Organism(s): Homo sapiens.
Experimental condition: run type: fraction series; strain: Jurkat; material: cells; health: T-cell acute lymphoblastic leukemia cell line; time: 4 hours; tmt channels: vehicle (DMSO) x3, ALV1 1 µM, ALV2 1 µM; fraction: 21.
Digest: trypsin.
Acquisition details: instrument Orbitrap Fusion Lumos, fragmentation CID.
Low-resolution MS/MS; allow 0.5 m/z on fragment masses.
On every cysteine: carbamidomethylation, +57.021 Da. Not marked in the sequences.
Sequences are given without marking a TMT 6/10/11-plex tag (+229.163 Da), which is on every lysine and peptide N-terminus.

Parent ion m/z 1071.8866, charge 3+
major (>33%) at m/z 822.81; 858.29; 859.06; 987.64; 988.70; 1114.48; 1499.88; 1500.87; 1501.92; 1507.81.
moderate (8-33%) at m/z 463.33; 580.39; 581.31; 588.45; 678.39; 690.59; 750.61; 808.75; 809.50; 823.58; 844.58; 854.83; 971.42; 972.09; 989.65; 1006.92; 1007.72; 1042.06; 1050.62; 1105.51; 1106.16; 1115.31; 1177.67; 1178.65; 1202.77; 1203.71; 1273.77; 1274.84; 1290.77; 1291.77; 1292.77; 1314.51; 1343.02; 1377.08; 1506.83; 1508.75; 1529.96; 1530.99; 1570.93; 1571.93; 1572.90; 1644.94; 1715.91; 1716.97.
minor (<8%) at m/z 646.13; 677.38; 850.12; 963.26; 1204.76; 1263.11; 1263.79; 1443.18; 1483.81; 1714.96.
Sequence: TSLGPGGSYQISEHAPEASQPAENISK (confidence 0.90)
PTMs: only the fixed ones
Chemical formula: C133[13C]8H223N35[15N]2O48
Precursor error: +0.8 ppm
Share of listed intensity explained: 45%
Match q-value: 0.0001
Protein match: A-kinase-interacting protein 1 (AKIP1, Q9NQ31)
Location: 143-169
Species: Homo sapiens
Observed mass: 3212.638 Da
Residues whose order the peaks leave open: T1-G4, P5-Q10, S12-E13, P16-E17, S19-Q20, P21-E23, N24-I25, S26-K27
Assignments: y2 = 463.33 | b4 = 588.45 | b11(2+) = 646.13 | y4 = 690.59 | y12(2+) = 750.61 | b14(2+) = 822.81 | y14(2+) = 854.83 | b15(2+) = 858.29 | b17(2+) = 971.42 | y7 = 987.64 | y7+i = 988.70 | b18(2+) = 1006.92 | b20(2+) = 1114.48 | b10 = 1177.67 | y9 = 1202.77 | b23(2+) = 1263.11 | y10 = 1273.77 | y10+i = 1274.84 | b11 = 1290.77 | y12 = 1499.88 | b13 = 1506.83 | y13 = 1570.93 | b15 = 1714.96